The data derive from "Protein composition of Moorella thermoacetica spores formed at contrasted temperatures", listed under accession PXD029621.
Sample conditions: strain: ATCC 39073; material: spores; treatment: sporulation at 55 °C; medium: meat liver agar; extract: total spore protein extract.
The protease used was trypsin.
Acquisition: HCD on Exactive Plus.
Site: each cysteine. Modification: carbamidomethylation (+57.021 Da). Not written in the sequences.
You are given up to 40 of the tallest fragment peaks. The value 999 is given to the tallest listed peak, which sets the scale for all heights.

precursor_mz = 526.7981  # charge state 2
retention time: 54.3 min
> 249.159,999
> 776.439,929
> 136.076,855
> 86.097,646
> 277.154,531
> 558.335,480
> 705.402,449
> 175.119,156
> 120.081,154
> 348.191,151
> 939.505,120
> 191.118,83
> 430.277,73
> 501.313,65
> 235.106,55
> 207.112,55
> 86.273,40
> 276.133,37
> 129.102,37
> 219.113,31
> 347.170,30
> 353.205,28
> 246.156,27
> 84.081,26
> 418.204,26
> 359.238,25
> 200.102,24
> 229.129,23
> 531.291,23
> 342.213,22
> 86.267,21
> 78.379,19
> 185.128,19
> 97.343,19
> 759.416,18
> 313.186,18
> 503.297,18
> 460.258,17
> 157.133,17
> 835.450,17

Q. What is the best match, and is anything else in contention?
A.
* LYAFGAALAR, near certain

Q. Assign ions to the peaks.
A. a2 249.159 | y8 776.439 | imm(Y) 136.076 | imm(L/I) 86.097 | b2 277.154 | y6 558.335 | y7 705.402 | y1 175.119 | imm(F) 120.081 | b3 348.191 | y9 939.505 | internal AF-28 191.118 | y4 430.277 | y5 501.313 | internal YA 235.106 | internal YA-28 207.112 | internal AFG 276.133 | internal AF 219.113 | internal AFGA 347.170 | y7(2+) 353.205 | y2 246.156 | y3 359.238 | internal GAA 200.102 | y2-17 229.129 | y3-17 342.213 | internal AL 185.128 | y8-17 759.416 | internal GAAL 313.186 | internal AL-28 157.133

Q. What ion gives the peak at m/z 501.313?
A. You are looking at y5 at m/z 501.313, which corresponds to the last 5 residues (AALAR), charge 1+.

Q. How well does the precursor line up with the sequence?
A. Compared with the calculated m/z (526.7980), the error amounts to +0.2 ppm.

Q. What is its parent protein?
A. Extradiol ring-cleavage dioxygenase, class III enzyme, subunit B (Moth_2295, Q2RG57), residues 159 to 168; number of other genes with the same peptide: 3.

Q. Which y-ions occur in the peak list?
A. y1, y2, y3, y4, y5, y6, y7, y8 and y9.